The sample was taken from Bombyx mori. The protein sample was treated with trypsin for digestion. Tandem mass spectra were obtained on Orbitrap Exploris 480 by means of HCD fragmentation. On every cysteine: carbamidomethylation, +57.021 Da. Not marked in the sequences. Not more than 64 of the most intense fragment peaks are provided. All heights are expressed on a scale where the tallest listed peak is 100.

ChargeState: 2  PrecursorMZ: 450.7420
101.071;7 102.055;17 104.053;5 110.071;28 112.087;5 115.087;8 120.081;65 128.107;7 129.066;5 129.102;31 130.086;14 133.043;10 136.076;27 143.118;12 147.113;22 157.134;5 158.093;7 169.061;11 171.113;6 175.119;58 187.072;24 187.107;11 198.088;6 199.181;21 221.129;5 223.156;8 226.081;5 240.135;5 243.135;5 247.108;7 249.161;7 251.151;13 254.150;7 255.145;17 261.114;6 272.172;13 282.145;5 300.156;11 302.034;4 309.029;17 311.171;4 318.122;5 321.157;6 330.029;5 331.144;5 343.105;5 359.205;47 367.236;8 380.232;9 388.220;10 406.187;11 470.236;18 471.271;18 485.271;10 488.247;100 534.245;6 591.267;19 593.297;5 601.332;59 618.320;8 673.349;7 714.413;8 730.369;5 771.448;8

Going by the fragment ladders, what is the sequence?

Taking the precursor at m/z 450.7420 with its charge of 2+, we get a neutral mass of 899.469 Da.

y series | from C-terminus | start H2O + H+ (19.018):
y1 175.119: +156.101 = R
y2 272.172: +97.053 = P
y3 359.205: +87.033 = S
y4 488.247: +129.042 = E
y5 601.332: +113.085 = L/I
y6 714.413: +113.081 = L/I
From the last y ion up to MH+: 186.06 = maybe W, or A + D, or E + G; order not shown

b series, read from the N-terminus, beginning at a proton (1.007):
b(n) 187.072: +186.065 = maybe W, or A + D, or E + G; order not shown
b(n) 300.156: +113.084 = L/I

Together the steps give {186.065}LLESPR, with each open stretch written as its mass. L stands for leucine or isoleucine, which have the same mass.

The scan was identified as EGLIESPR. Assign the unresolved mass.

- EG: calculated 186.064, observed 186.065
Peptide mass: 899.471 Da (calculated).

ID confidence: 0.99
Peak labels: 102.055 [a1] | 112.087 [imm. R-NH3] | 143.118 [int(GL-CO)] | 158.093 [y1-NH3] | 169.061 [b2-H2O] | 171.113 [int(GL)] | 175.119 [y1] | 187.072 [b2] | 243.135 [int(IE)] | 255.145 [y2-NH3] | 272.172 [y2] | 282.145 [b3-H2O] | 300.156 [b3] | 359.205 [y3] | 470.236 [y4-H2O] | 488.247 [y4] | 601.332 [y5] | 714.413 [y6]